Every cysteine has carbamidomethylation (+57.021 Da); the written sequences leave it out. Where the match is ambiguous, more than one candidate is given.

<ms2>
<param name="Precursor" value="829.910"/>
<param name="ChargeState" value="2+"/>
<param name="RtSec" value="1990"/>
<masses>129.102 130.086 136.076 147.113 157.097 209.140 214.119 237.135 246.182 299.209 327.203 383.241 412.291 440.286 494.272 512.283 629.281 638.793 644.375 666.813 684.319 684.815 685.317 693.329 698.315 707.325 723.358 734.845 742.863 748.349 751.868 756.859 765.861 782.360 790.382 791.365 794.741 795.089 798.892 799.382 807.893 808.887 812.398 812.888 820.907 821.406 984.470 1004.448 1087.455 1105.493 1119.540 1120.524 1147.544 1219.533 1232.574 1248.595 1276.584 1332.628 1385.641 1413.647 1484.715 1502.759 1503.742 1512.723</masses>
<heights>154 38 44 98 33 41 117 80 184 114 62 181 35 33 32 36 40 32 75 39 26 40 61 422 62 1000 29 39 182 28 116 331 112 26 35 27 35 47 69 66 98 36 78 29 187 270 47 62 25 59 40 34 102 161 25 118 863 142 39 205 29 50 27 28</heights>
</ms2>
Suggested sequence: unassigned
Observed mass: 1657.805 Da

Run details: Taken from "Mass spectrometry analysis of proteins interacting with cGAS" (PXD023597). Organism of origin: Homo sapiens. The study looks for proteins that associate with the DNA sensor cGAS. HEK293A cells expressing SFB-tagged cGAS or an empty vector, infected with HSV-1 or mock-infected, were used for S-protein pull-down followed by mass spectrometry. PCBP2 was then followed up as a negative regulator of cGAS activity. Proteins were cut into peptides with trypsin. Tandem mass spectra were obtained on LTQ Orbitrap Elite by means of HCD fragmentation.